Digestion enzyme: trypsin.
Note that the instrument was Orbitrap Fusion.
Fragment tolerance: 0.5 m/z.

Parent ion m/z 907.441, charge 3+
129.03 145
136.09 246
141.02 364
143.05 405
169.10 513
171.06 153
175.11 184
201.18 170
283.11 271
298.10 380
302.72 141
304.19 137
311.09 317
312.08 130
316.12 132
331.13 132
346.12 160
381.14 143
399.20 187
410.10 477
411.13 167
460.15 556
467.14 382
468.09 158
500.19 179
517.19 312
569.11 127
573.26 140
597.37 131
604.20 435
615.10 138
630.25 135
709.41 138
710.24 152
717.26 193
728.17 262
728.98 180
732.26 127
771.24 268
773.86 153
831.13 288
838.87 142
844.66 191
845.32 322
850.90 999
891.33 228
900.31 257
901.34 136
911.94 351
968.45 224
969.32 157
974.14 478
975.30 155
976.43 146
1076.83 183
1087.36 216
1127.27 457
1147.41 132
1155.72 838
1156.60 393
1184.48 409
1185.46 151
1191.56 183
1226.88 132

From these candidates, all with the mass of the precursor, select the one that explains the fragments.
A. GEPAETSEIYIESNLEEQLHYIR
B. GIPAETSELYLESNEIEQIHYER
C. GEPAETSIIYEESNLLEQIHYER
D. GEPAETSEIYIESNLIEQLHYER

Answer: B
How many b and y ions match? 2 for A, 20 for B, 12 for C and 10 for D.

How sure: firm
Interpreted peaks:
- 136.09: imm. Y
- 143.05: a2
- 171.06: b2
- 175.11: y1
- 302.72: y4++
- 304.19: y2
- 467.14: y3
- 569.11: b6
- 604.20: y4
- 709.41: y11++
- 717.26: y5
- 773.86: y12++
- 845.32: y6
- 850.90: y21+++
- 911.94: y14++
- 968.45: y15++
- 974.14: y7
- 975.30: y7 iso1
- 1076.83: y17++
- 1087.36: y8
- 1127.27: y18++ or b20++
- 1191.56: y19++
- 1226.88: y20++